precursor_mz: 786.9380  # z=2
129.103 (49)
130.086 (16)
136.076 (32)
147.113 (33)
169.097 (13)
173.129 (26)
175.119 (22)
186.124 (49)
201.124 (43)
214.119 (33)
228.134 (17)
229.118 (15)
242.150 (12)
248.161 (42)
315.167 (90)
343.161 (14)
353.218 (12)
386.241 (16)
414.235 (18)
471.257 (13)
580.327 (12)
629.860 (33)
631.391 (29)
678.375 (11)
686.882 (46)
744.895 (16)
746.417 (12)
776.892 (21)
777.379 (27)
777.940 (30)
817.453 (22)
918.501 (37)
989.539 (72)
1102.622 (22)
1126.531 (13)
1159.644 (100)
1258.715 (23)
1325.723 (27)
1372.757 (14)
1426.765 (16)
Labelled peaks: {"y1-H2O": 129.103, "y1-NH3": 130.086, "y1": 147.113, "a2": 173.129, "internal NV-CO": 186.124, "b2": 201.124, "internal NV": 214.119, "internal LN": 228.134, "internal GLA": 242.150, "y2": 248.161, "b3": 315.167, "a4": 386.241, "b4": 414.235, "b5": 471.257, "y11++": 580.327, "y12++": 629.860, "y5": 631.391, "y13-NH3++": 678.375, "y13++": 686.882, "y6": 746.417, "parent-H2O++": 777.940, "y7": 817.453, "y8": 918.501, "y9": 989.539, "y10": 1102.622, "y11": 1159.644, "y12": 1258.715, "b13": 1325.723, "y13": 1372.757, "b14": 1426.765}
Call: SLNVGLATADRNITK - near certain
Theoretical neutral mass: 1571.8631 Da; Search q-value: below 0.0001; From protein: Structural maintenance of chromosomes protein (glu, Q9U6I2); Residues whose order the peaks leave open: S1-L2, R11-I13

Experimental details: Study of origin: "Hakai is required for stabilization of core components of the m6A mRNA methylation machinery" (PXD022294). The biological source of the sample is Drosophila melanogaster. Conditions of this sample: strain: S2R+; material: cells; genotype: control knockdown (lacZ dsRNA). Digestion was done with trypsin. For these measurements the instrument was Q Exactive Plus and fragmentation was done by HCD.